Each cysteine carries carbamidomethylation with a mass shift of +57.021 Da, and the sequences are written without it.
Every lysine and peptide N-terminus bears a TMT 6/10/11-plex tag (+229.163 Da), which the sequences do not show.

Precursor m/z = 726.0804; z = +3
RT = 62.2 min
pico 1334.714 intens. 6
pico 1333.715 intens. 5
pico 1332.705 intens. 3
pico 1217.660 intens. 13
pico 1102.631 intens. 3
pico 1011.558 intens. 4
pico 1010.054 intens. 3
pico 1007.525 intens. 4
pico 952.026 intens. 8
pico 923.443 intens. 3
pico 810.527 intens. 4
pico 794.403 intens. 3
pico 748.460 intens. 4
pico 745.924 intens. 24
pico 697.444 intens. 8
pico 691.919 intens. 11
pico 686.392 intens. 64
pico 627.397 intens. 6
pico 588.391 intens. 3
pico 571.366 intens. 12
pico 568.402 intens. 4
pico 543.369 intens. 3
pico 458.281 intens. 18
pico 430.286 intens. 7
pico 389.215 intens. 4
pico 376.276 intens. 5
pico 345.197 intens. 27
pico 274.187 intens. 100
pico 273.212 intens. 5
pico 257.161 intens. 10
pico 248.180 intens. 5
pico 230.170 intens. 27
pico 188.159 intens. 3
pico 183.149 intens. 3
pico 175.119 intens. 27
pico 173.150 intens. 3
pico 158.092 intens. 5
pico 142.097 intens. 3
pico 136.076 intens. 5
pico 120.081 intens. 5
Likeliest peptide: DLLDPIKELYEDVR
Chance of being right: 99%
Molecular formula: C93[13C]8H164N20[15N]2O30
Theoretical neutral mass: 2175.2193 Da
Error: +0.0 ppm
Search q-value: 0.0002
Taxon: Rattus norvegicus
Measured neutral mass: 2175.219 Da
Residues whose order the peaks leave open: P5-K7, Y10-E11
What each peak is: 136.076 = Imm-Y, 158.092 = y1-NH3, 175.119 = y1, 230.170 = tag ion, 257.161 = y2-NH3, 274.187 = y2, 345.197 = b1, 389.215 = y3, 430.286 = a2, 458.281 = b2, 543.369 = a3, 568.402 = internal PIK, 571.366 = b3, 627.397 = b7++, 686.392 = b4, 691.919 = b8++, 697.444 = internal PIKE, 745.924 = y10++, 748.460 = b9++, 794.403 = y6, 810.527 = internal PIKEL, 923.443 = y7, 952.026 = b12++

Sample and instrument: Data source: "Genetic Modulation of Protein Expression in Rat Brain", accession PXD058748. Organism: Rattus norvegicus. Conditions of this sample: material: whole brain. Protein cleavage by trypsin. Acquired on Orbitrap Fusion with HCD.